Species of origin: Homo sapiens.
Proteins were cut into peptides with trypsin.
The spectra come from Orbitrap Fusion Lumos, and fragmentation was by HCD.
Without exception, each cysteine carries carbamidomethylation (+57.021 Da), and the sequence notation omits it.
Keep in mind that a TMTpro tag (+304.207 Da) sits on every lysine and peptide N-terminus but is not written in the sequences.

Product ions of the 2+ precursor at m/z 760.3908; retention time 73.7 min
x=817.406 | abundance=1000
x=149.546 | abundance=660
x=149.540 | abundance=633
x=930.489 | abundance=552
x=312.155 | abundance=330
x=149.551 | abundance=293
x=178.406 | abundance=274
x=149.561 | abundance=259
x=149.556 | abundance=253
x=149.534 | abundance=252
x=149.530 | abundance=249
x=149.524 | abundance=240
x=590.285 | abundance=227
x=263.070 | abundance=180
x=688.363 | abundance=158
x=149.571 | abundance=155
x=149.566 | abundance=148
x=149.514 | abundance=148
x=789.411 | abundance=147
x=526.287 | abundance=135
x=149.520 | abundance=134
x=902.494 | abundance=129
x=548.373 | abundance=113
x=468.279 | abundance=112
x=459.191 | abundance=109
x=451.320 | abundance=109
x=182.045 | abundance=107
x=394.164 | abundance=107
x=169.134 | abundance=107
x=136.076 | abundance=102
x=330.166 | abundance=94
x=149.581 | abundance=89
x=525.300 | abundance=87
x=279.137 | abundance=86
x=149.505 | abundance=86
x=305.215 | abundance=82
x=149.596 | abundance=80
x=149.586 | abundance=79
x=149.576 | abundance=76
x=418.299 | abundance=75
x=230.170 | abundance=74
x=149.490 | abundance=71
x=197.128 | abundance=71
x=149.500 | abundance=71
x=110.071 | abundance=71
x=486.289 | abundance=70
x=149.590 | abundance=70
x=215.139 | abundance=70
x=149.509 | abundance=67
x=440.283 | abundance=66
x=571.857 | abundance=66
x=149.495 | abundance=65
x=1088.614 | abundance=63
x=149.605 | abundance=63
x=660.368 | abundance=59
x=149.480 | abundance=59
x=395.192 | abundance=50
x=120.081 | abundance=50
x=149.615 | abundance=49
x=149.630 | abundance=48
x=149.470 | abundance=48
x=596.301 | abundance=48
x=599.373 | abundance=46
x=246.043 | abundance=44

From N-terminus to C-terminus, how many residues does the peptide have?
Number of residues: 10.

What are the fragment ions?
279.137 is y2, 394.164 is y3, 590.285 is y5, 468.279 is b1, 525.300 is b2, 688.363 is b3, 817.406 is b4, 930.489 is b5, 215.139 is y2-CH4SO, 330.166 is y3-CH4SO, 526.287 is y5-CH4SO, 440.283 is a1, 660.368 is a3, 789.411 is a4, 902.494 is a5, 312.155 is PVD internal, 459.191 is PVDM(ox) internal, 136.076 is immonium Y, 305.215 is tag ion

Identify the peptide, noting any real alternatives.
YGYEIPVDM(ox)L
Reliability: near certain, 99%